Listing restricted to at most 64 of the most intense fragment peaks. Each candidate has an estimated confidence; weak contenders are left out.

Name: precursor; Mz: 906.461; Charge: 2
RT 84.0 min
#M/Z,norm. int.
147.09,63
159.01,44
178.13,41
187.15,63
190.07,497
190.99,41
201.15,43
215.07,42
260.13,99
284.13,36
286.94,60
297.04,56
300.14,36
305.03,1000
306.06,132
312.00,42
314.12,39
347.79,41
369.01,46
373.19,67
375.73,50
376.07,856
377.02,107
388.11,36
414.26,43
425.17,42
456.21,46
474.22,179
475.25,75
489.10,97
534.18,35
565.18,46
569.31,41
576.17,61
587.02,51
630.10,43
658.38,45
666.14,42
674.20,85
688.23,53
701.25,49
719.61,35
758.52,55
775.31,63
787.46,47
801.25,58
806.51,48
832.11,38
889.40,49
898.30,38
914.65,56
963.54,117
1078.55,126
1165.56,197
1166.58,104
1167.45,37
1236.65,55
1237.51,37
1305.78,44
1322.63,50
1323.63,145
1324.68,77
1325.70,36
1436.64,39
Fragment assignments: 147.09: y1; 260.13: y2; 373.19: y3; 376.07: b3; 377.02: b3 M+1; 456.21: y4-H2O; 474.22: y4; 475.25: y4 M+1; 489.10: b4; 569.31: y5-H2O; 576.17: b5; 658.38: y6; 787.46: y7-H2O; 963.54: y9; 1078.55: y10; 1165.56: y11; 1166.58: y11 M+1; 1236.65: y12; 1237.51: y12 M+1; 1323.63: y13; 1324.68: y13 M+1
Best match: MDELSASN[Deamidated]GTFALTLLK
Confidence: 0.98
Intensity explained: 43%
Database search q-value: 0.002
Neutral mass: 1810.907 Da
Stretches of unproven order: M1-E3, G9-F11, A12-L13

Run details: Protein digestion was performed with trypsin. Fragment ions were generated by HCD. MS2 resolution: low (0.5 m/z tolerance).